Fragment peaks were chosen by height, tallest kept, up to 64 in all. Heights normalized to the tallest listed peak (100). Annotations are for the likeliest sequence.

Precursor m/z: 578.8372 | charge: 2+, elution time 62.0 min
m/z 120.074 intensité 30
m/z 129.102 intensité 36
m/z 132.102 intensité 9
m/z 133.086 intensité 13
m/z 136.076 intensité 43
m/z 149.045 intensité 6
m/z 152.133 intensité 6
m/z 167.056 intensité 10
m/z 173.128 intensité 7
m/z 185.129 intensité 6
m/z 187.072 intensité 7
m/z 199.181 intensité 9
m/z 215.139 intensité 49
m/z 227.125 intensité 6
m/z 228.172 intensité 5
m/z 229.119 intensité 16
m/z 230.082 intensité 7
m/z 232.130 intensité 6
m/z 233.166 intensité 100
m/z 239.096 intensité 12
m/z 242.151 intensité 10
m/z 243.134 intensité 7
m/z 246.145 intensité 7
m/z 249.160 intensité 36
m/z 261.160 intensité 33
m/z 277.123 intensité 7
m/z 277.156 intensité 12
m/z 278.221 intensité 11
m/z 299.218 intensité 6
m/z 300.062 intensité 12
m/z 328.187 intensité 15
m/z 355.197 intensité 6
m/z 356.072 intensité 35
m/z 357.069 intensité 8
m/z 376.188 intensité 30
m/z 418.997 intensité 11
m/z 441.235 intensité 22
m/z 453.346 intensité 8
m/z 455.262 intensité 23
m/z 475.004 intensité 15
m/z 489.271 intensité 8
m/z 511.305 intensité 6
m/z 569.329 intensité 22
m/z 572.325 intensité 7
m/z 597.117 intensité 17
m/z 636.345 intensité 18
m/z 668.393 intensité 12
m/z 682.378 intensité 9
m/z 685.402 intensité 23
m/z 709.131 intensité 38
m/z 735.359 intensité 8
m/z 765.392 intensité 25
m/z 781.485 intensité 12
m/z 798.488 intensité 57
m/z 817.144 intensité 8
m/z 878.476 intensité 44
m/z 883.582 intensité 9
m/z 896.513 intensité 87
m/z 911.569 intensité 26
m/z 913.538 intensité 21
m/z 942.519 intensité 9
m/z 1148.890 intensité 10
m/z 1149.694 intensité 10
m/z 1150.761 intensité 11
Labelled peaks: 215.14 y2; 441.24 y4; 569.33 y5; 668.39 y6; 781.49 y7; 896.51 y8; 261.16 b2; 376.19 b3; 489.27 b4; 233.17 a2; 328.19 internal DLV; 355.20 internal KPE
Candidates, best first: {"FLDLVKPEPV": "secure, 99%"}
Theoretical neutral mass: 1155.6540 Da | Precursor mass error: +5.1 ppm | Matched intensity: 33% | Backbone bonds with an ion: 6 of 9 | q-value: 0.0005 | Protein: Very-long-chain (3R)-3-hydroxyacyl-CoA dehydratase 3 (HACD3, Q9P035) | Protein's organism: Homo sapiens | Measured neutral mass: 1155.660 Da

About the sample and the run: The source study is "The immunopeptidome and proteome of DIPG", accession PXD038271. The sample was prepared from Homo sapiens. Experimental condition: strain: SU-DIPG35; material: cultured cells; health: diffuse intrinsic pontine glioma; medium: tumor stem medium; extract: HLA-A2 peptide pull-down (BB7.2); method: Q Exactive Plus, nanoLC-MS/MS DDA. Data were acquired on peptides that had not been treated with a protease.